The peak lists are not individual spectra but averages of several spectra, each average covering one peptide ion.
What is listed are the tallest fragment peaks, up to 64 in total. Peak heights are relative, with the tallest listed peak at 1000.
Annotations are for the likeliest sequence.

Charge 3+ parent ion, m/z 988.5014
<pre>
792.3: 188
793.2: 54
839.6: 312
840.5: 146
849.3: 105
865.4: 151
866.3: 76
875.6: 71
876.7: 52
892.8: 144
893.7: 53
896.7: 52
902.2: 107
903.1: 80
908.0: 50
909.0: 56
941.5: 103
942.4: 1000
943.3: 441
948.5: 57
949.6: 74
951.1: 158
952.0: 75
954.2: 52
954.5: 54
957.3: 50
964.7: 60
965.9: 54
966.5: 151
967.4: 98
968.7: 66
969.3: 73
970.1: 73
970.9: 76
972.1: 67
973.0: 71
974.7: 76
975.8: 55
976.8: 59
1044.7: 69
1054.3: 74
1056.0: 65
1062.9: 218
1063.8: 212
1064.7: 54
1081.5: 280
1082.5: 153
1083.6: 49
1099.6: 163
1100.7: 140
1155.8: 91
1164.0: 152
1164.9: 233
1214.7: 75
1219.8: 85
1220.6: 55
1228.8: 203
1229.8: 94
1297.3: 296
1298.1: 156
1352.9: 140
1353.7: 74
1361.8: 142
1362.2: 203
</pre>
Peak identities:
y6: 839.6
y7 +D: 954.5
y9 +FI: 1214.7
y12++ +PRD: 792.3
y13++ +N: 849.3
y14++ +S: 892.8
y15++ +V: 942.4
y18++ +SLD: 1099.6
y19++ +E: 1164.0
y20++ +E: 1228.8
y21++ +H: 1297.3
y21+++: 865.4
y22++ +E: 1361.8
y23+++ +K: 951.1
b8: 966.5
b9 +D: 1081.5
b15++: 875.6
b18++ +FID: 1062.9
b8-H2O: 948.5
y6 isotope: 840.5
b8 isotope: 967.4
b9 isotope: 1082.5
Proposed sequence: IKEHEESLDVSNPRDFIDYFLIQR
Confidence in the match: 0.99
Modifications: none; Theoretical neutral mass: 2962.4825 Da; Intensity explained: 53%; Taxon: Rattus norvegicus; Order not fixed by the main ion series: S7-L8, P13-D15, F16-I17, Y19-R24

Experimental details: The sample is from Rattus norvegicus. Dissociation method: CID. The fragment scans are low resolution (about ±0.5 m/z).